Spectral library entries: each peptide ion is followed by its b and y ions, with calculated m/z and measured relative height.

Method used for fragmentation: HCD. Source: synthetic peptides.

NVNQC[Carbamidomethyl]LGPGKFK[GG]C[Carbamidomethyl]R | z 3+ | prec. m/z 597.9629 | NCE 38
1) [175.119,17] "y1"
2) [214.119,20] "b2"
3) [328.162,5] "b3"
4) [335.150,16] "y2"
5) [426.729,3] "y5++"
6) [455.240,5] "y6++"
7) [503.766,34] "y7++"
8) [532.277,46] "y8++"
9) [577.287,24] "y3"
10) [588.819,15] "y9++"
11) [668.834,22] "y10++"
12) [724.356,78] "y4"
13) [732.864,4] "y11++"
14) [786.356,11] "b7"
15) [789.885,15] "y12++"
16) [852.451,16] "y5"
17) [909.472,24] "y6"
18) [1006.525,59] "y7"
19) [1063.547,100] "y8"
20) [1176.631,30] "y9"
21) [1336.661,19] "y10"

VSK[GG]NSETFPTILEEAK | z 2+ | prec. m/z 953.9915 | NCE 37
1) [147.113,15] "y1"
2) [187.108,4] "b2"
3) [218.150,36] "y2"
4) [347.193,20] "y3"
5) [429.246,12] "b3"
6) [476.235,39] "y4"
7) [524.290,5] "y9++"
8) [589.319,61] "y5"
9) [702.403,16] "y6"
10) [900.504,100] "y8"
11) [1047.572,28] "y9"
12) [1148.620,23] "y10"
13) [1277.662,12] "y11"
14) [1364.694,14] "y12"
15) [1478.737,10] "y13"

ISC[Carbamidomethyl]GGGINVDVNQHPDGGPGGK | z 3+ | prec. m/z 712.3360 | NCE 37
1) [131.081,3] "y3++"
2) [147.113,3] "y1"
3) [201.123,10] "b2"
4) [204.134,5] "y2"
5) [261.156,3] "y3"
6) [358.208,20] "y4"
7) [411.199,4] "y9++"
8) [415.230,8] "y5"
9) [472.251,34] "y6"
10) [532.249,5] "y11++"
11) [581.784,6] "y12++"
12) [587.278,11] "y7"
13) [639.297,12] "y13++"
14) [684.331,100] "y8"
15) [688.831,6] "y14++"
16) [745.853,10] "y15++"
17) [802.395,1] "y16++"
18) [821.390,17] "y9"
19) [830.906,2] "y17++"
20) [859.416,3] "y18++"
21) [887.927,5] "y19++"
22) [949.449,3] "y10"
23) [1011.458,1] "y21++"
24) [1063.492,16] "y11"
25) [1162.560,8] "y12"
26) [1277.587,19] "y13"
27) [1376.655,5] "y14"
28) [1490.698,5] "y15"

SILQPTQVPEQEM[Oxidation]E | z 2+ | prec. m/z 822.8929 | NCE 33
1) [148.060,9] "y1"
2) [201.123,51] "b2"
3) [295.096,30] "y2"
4) [314.207,24] "b3"
5) [424.138,6] "y3"
6) [442.266,10] "b4"
7) [539.319,2] "b5"
8) [552.197,8] "y4"
9) [640.366,3] "b6"
10) [768.425,6] "b7"
11) [778.292,100] "y6"
12) [867.493,10] "b8"
13) [877.361,14] "y7"
14) [1203.520,9] "y10"

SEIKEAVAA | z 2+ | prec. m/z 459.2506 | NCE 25
1) [161.092,76] "y2"
2) [217.082,32] "b2"
3) [260.160,2] "y3"
4) [329.674,3] "b6++"
5) [330.166,5] "b3"
6) [351.213,1] "y7++"
7) [379.208,8] "b7++"
8) [414.727,9] "b8++"
9) [458.261,2] "b4"
10) [587.304,5] "b5"
11) [588.335,13] "y6"
12) [658.341,39] "b6"
13) [701.419,37] "y7"
14) [757.409,100] "b7"
15) [828.446,29] "b8"

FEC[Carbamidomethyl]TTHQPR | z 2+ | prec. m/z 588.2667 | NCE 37
1) [175.119,17] "y1"
2) [269.148,15] "y4++"
3) [272.172,58] "y2"
4) [277.118,32] "b2"
5) [400.230,33] "y3"
6) [437.149,10] "b3"
7) [450.211,25] "y7++"
8) [514.733,21] "y8++"
9) [537.289,44] "y4"
10) [638.337,53] "y5"
11) [739.385,63] "y6"
12) [899.415,100] "y7"
13) [1028.458,25] "y8"

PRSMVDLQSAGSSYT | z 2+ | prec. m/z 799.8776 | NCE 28
1) [120.066,5] "y1"
2) [283.129,13] "y2"
3) [464.239,3] "b8++"
4) [472.234,2] "b4"
5) [507.755,6] "b9++"
6) [571.302,10] "b5"
7) [571.785,7] "b11++"
8) [585.251,2] "y6"
9) [615.301,5] "b12++"
10) [658.817,5] "b13++"
11) [672.284,4] "y7"
12) [686.329,19] "b6"
13) [740.348,5] "b14++"
14) [799.413,100] "b7"
15) [927.472,22] "b8"
16) [1014.504,9] "b9"
17) [1085.541,20] "b10"
18) [1142.562,9] "b11"
19) [1229.594,9] "b12"
20) [1316.626,12] "b13"

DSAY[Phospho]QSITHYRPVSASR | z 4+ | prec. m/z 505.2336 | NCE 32
1) [175.119,7] "y1"
2) [203.066,20] "b2"
3) [274.103,1] "b3"
4) [308.674,2] "y6++"
5) [333.188,1] "y3"
6) [358.193,13] "y9+++"
7) [386.725,9] "y7++"
8) [391.876,12] "y10+++"
9) [420.220,5] "y4"
10) [429.570,3] "y11+++"
11) [458.581,15] "y12+++"
12) [468.257,27] "y8++"
13) [501.267,9] "y13+++"
14) [517.133,2] "b4"
15) [536.786,48] "y9++"
16) [582.277,46] "y14+++"
17) [586.261,3] "b15+++"
18) [587.310,100] "y10++"
19) [605.956,48] "y15+++"
20) [616.341,15] "y6"
21) [634.967,5] "y16+++"
22) [643.852,29] "y11++"
23) [687.368,97] "y12++"
24) [732.224,1] "b6"
25) [751.397,35] "y13++"
26) [872.912,7] "y14++"
27) [878.888,2] "b15++"

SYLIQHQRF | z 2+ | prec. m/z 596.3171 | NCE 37
1) [166.086,2] "y1"
2) [251.103,100] "b2"
3) [294.156,5] "y4++"
4) [322.187,12] "y2"
5) [358.185,2] "y5++"
6) [364.187,32] "b3"
7) [414.727,6] "y6++"
8) [450.246,22] "y3"
9) [471.269,6] "y7++"
10) [477.271,3] "b4"
11) [587.305,57] "y4"
12) [715.363,86] "y5"
13) [828.448,74] "y6"
14) [941.532,50] "y7"